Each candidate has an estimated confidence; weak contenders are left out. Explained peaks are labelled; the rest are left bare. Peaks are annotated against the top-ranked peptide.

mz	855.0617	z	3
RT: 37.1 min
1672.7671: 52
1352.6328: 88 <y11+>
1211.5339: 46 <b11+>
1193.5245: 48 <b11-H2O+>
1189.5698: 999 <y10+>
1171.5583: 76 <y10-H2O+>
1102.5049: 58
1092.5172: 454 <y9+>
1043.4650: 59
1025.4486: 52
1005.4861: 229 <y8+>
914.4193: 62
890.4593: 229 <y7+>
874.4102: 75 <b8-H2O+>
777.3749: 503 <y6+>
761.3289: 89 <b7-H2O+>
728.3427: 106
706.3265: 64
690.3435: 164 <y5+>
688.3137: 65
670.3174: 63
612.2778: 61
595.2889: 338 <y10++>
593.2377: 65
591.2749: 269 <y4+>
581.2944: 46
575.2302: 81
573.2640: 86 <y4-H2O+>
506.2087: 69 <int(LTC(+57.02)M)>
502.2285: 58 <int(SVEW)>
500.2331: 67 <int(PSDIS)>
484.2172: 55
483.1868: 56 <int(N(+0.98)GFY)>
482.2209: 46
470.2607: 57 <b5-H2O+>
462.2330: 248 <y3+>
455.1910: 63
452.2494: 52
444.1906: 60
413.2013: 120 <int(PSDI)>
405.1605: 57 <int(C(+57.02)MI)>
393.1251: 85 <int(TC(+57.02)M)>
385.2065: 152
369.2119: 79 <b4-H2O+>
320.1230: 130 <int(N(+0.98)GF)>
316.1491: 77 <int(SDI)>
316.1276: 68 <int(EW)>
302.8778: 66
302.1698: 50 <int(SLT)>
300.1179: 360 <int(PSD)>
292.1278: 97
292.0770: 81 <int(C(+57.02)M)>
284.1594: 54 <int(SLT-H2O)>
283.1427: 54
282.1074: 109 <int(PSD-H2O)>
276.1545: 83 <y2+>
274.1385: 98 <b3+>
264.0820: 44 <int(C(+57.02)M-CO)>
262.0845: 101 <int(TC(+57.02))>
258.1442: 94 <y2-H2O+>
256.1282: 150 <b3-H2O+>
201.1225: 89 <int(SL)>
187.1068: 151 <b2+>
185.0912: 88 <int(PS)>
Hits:
1) SVSLTC(+57.02)MIN(+0.98)GFYPSDISVEWEK	probable, 95%
Mods: carbamidomethylation on C6 and deamidation on N9 | Elemental formula: C114H171N25O38S2 | Calculated monoisotopic mass: 2562.1658 Da | Precursor mass error: -1.0 ppm | Explained intensity: 81% | Bonds covered: 12 of 21 | Neutral mass: 2562.163 Da | Order not fixed by the main ion series: S1-V2, L4-F11, E21-K22

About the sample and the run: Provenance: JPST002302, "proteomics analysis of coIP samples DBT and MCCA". Sample organism: Mus musculus. Peptides were produced with trypsin as the protease. Measured on Q Exactive (HCD).